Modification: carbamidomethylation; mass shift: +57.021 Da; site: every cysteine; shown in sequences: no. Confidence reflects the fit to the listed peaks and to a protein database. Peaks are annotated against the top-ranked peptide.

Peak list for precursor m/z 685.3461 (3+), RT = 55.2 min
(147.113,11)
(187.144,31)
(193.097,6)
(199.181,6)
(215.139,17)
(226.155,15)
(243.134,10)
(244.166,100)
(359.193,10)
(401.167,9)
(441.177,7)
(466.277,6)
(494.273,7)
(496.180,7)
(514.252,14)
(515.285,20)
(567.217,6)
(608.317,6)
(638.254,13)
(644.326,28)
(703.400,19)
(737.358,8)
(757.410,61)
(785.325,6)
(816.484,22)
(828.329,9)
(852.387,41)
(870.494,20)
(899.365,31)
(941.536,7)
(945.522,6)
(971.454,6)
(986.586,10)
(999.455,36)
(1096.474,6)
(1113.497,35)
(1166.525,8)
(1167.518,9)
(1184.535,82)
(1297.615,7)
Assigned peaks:
244.17  y2
1184.54  b11
757.41  y7
852.39  b8
999.46  b9
1113.50  b10
187.14  a2
644.33  y6
515.29  y5
870.49  y8
215.14  b2
226.16  y2-H2O
147.11  y1
359.19  y3
243.13  int. IE
401.17  int. EGVD
1167.52  b11-NH3
1166.53  b11-H2O
737.36  b7
941.54  y9
1297.62  b12
496.18  int. HNED
494.27  b5
608.32  b6
1096.47  b10-NH3
466.28  a5
971.45  a9
Assignment: TLAAHNEDFNAIIEGVDPK
ID confidence: 99%
Modified residues: none
Chemical formula: C90H140N24O31
Calculated mass: 2053.0116 Da
Matched intensity: 79%
Backbone bonds with an ion: 14 of 18
Residues the ladder does not order: T1-L2, A3-H5, G15-V16
Probably co-isolated: GYYGIIGSEAVIK [z=2] - b4 441.18, y7 703.40, y8 816.48, y10 986.59

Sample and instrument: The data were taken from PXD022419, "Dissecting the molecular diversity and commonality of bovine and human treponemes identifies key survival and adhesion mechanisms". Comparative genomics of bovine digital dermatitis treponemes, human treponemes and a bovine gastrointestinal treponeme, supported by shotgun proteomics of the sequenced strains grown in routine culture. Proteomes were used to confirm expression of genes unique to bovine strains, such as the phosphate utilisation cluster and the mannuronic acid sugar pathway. Experimental condition: organism: Treponema phagedenis; material: cell pellet. The digesting enzyme was trypsin. Spectrometer: Q Exactive.